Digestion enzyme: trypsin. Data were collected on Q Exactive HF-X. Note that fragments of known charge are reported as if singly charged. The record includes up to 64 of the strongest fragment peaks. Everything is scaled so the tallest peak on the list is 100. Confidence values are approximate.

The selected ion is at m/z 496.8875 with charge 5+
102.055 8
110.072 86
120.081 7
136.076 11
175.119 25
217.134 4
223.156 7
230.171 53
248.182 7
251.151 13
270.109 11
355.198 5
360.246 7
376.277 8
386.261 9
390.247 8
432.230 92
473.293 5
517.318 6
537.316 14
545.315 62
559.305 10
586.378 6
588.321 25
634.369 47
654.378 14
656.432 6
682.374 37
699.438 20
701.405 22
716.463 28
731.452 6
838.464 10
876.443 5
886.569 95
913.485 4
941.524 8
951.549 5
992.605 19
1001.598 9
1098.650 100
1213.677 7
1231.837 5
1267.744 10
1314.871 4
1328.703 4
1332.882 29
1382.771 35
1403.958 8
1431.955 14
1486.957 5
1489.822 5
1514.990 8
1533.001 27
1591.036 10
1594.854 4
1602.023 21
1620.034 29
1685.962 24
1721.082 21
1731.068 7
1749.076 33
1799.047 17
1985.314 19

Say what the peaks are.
[(175.119, "y_1"), (716.463, "y_4"), (886.569, "y_6"), (1001.598, "y_7"), (1098.650, "y_8"), (1213.677, "y_9"), (1328.703, "y_10"), (1685.962, "y_11"), (1799.047, "y_12"), (432.230, "b_2"), (545.315, "b_3"), (682.374, "b_4"), (1267.744, "b_7"), (1382.771, "b_8"), (1594.854, "b_10"), (699.438, "y_4-NH3"), (517.318, "a_3"), (654.378, "a_4"), (223.156, "int(LH-CO)"), (251.151, "int(LH)"), (270.109, "int(PDG)"), (355.198, "int(GIPS)"), (473.293, "int(K[+229.1629]D)"), (586.378, "int(IK[+229.1629]D)"), (588.321, "int(K[+229.1629]DD)"), (701.405, "int(IK[+229.1629]DD)"), (110.072, "Imm-H"), (230.171, "tag ion")]

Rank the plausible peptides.
[+229.1629]-SDLHIK[+229.1629]DDPDGIPSK[+229.1629]R - firm, 99%

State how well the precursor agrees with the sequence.
Expected m/z 496.8873; deviation +0.3 ppm.